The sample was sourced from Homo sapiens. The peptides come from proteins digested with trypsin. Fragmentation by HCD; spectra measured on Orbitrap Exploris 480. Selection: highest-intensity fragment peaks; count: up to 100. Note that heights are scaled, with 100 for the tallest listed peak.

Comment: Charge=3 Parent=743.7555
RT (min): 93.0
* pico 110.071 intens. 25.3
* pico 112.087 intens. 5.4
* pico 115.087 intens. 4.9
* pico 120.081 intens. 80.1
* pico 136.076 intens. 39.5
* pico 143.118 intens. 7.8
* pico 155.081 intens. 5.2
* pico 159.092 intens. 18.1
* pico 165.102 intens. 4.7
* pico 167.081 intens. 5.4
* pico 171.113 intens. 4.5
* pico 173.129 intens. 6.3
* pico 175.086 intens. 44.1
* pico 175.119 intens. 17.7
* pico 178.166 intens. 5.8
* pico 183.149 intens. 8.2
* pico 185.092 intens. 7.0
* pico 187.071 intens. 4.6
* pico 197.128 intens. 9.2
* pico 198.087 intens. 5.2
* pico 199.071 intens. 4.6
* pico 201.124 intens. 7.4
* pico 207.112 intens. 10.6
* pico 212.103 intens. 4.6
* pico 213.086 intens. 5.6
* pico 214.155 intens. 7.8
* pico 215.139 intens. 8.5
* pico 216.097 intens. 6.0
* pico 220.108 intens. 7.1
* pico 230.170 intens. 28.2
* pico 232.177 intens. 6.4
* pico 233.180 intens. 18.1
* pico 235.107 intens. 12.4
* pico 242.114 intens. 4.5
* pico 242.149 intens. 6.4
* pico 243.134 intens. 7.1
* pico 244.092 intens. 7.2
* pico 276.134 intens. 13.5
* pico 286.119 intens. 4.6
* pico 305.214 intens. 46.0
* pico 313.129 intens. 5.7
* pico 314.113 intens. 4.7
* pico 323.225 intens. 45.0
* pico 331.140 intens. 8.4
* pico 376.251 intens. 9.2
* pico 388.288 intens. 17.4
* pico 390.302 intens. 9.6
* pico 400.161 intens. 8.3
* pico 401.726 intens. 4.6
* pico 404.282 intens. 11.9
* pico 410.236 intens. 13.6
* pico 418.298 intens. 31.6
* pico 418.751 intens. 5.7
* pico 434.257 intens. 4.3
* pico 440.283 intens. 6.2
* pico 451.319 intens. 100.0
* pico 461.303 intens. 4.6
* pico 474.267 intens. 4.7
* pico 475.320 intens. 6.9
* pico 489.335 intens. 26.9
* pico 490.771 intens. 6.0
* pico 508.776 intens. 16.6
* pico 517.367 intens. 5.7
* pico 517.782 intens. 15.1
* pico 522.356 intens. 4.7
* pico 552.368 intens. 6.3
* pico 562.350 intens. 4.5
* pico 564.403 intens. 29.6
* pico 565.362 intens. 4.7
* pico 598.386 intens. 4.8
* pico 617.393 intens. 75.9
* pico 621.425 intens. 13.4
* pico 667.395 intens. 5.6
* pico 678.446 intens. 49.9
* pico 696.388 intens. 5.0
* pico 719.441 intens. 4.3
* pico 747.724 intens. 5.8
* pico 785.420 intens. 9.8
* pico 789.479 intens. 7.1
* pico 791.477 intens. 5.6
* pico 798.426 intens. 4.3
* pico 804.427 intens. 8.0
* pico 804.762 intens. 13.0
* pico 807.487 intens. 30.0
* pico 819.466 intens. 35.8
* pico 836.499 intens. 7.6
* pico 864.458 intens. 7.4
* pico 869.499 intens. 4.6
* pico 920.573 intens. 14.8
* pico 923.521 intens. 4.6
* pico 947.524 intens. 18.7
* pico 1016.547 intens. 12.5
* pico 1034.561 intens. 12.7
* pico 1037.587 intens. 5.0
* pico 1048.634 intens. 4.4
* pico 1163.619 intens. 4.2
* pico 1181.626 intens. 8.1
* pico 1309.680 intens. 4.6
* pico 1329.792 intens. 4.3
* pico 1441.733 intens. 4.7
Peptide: [TMTpro]-IAQW[Oxidation]QSFQLEGGLK[TMTpro] (confidence 0.90)
Mods: a TMTpro tag on the N-terminus, oxidation on W4 and a TMTpro tag on K14; Formula: C90[13C]14H163N21[15N]4O28; Monoisotopic mass: 2228.2450 Da; Matched intensity: 56%; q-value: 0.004; Protein: Alpha-2-macroglobulin (A2M, P01023); Taxon: Homo sapiens; Neutral mass: 2228.245 Da
What each peak is: 120.081 F immonium, 143.118 int. GL-CO, 159.092 W immonium, 171.113 int. GL, 187.071 int. EG, 198.087 int. QS-H2O, 207.112 int. SF-CO, 214.155 int. QL-CO, 215.139 int. LE-CO, 216.097 int. QS, 235.107 int. SF, 242.149 int. QL, 243.134 int. LE, 244.092 int. EGG, 276.134 int. FQ, 305.214 whole tag, 331.140 int. QW[Oxidation], 390.302 a1, 418.298 b1, 451.319 y1, 489.335 b2, 564.403 y2, 617.393 b3, 621.425 y3, 678.446 y4, 789.479 y5-H2O, 791.477 a4, 798.426 y11-NH3++, 807.487 y5, 819.466 b4, 920.573 y6, 947.524 b5, 1016.547 b6-H2O, 1034.561 b6, 1048.634 y7, 1163.619 b7-H2O, 1181.626 b7, 1309.680 b8